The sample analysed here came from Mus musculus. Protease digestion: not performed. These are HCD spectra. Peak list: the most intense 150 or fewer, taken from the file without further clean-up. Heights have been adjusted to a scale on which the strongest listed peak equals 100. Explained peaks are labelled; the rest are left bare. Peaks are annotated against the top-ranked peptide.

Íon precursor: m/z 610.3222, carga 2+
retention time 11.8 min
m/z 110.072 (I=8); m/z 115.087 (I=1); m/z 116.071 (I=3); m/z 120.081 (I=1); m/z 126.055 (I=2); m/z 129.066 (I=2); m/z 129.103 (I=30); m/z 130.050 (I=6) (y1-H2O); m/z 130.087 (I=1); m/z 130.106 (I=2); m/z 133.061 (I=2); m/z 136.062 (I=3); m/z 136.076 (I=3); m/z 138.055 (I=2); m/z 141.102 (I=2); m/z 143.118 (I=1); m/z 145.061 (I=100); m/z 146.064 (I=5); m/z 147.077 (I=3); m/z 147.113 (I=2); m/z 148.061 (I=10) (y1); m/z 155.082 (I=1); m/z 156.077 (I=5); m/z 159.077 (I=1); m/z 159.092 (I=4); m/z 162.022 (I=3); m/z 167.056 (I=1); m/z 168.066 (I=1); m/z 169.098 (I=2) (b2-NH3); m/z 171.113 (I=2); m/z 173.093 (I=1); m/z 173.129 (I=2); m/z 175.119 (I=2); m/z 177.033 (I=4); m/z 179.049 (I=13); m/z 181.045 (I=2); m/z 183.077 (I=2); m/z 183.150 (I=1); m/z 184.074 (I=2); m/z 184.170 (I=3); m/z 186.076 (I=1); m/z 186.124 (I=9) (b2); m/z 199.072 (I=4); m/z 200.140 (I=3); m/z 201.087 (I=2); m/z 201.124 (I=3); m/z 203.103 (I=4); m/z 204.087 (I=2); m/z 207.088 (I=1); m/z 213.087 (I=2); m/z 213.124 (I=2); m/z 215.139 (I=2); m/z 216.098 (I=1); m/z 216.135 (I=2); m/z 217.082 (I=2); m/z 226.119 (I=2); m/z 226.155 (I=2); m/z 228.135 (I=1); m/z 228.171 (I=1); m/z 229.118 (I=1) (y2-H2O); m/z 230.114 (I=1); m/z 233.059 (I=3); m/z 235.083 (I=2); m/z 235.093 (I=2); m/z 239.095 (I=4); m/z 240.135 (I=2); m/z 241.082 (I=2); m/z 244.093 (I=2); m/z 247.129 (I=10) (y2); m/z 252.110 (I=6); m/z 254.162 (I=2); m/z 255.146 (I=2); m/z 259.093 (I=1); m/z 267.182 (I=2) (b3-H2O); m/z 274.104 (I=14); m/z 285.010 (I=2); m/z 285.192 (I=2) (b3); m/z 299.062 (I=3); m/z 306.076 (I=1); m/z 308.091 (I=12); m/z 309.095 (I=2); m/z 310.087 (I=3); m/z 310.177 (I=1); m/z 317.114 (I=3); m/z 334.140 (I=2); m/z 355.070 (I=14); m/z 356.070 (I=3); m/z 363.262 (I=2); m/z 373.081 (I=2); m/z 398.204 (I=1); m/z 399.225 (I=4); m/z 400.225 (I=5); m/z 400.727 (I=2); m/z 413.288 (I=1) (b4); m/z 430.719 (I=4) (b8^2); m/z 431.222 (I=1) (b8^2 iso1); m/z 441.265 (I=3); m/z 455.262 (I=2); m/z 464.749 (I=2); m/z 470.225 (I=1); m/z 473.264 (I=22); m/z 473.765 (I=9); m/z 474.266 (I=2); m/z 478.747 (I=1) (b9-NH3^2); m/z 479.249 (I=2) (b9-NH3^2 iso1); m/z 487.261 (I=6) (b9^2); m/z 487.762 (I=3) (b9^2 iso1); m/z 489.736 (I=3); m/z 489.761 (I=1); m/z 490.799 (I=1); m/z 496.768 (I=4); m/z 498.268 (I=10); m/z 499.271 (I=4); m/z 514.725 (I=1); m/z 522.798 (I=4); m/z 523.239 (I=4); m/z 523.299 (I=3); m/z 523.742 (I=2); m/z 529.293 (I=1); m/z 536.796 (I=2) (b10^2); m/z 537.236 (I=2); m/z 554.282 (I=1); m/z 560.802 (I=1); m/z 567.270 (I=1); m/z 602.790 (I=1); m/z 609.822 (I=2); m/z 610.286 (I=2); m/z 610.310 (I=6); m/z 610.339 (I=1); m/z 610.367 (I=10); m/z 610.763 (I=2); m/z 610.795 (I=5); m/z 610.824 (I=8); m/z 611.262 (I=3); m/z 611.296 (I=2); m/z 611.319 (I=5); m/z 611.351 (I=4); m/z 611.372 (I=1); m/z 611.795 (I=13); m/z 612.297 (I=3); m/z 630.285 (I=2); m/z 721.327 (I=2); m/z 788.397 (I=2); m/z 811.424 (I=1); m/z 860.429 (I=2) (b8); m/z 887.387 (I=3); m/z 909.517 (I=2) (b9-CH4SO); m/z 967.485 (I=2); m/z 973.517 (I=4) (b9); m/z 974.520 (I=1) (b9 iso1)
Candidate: GKVKEGM(+15.99)NIVE [high]
PTMs: oxidation on M7; Chemical formula: C51H90N14O18S; Calculated mass: 1218.6278 Da; Precursor error: +1.7 ppm; Protein match: Peptidyl-prolyl cis-trans isomerase A (Ppia, P17742); Residues: 130-140; Taxon: Mus musculus